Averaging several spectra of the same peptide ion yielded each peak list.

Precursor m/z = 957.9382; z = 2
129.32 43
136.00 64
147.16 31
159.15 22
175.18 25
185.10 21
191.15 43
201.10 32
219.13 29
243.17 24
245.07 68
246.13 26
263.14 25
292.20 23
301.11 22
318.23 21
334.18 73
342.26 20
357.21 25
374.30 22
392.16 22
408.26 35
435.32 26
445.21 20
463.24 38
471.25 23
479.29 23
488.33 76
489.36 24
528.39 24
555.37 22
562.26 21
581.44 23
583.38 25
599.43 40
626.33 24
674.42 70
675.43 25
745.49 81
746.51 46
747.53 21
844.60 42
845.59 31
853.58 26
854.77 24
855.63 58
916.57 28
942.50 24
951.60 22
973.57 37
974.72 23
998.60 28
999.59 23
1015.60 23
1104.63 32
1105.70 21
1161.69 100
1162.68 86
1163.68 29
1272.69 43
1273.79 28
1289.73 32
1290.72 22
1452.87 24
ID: AFDEYQGMEVAWNQVK - high
Molecular formula: C86H123N21O27S; Calculated monoisotopic mass: 1913.8618 Da; Cleavages seen: 13 of 15; Order not fixed by the main ion series: A1-F2, Q14-V15
Fragment matches:
136.00 immonium Y
147.16 y1
159.15 immonium W
191.15 a2
201.10 b2-H2O
219.13 b2
334.18 b3
357.21 y3-NH3
374.30 y3
435.32 a4
445.21 b4-H2O
463.24 b4
471.25 y4-NH3
488.33 y4
489.36 y4 iso1
581.44 y10++
626.33 b5
674.42 y5
675.43 y5 iso1
745.49 y6
746.51 y6 iso1
844.60 y7
942.50 b8
973.57 y8
974.72 y8 iso1
1104.63 y9
1105.70 y9 iso1
1161.69 y10
1162.68 y10 iso1
1272.69 y11-NH3
1273.79 y11-NH3 iso1
1289.73 y11
1290.72 y11 iso1
1452.87 y12

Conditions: The material is from Zea mays. Note that fragmentation was by HCD. MS2 resolution: low (0.5 m/z tolerance).